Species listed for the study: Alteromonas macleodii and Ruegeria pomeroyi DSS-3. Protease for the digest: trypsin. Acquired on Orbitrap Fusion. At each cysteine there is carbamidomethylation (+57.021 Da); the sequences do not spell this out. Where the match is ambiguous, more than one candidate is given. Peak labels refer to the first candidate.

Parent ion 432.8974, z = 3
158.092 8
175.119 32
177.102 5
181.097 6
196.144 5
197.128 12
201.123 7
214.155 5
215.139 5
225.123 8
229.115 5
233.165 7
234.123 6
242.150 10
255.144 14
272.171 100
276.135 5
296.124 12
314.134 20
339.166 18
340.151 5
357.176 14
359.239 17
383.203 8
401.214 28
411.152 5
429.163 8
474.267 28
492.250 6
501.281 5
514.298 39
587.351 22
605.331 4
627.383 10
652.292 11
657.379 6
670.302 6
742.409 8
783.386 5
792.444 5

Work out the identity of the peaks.
ion	m/z
y1	175.119
y2	272.171
y3	401.214
y4	514.298
y5	627.383
y6	742.409
b2	242.150
b3	357.176
b6	670.302
b7	783.386
y1-NH3	158.092
y2-NH3	255.144
y3-H2O	383.203
b2-NH3	225.123
b3-H2O	339.166
b3-NH3	340.151
b6-H2O	652.292
a2	214.155
internal DPT-H2O	296.124
internal DPT	314.134
internal DPTD	429.163

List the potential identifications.
QLDPTDLIEPR
Confidence: 99%
Probable second peptide in the scan: AGFLDLAR/2 at m/z 431.74, with b3 276.135, y3 359.239, y4 474.267, y5 587.351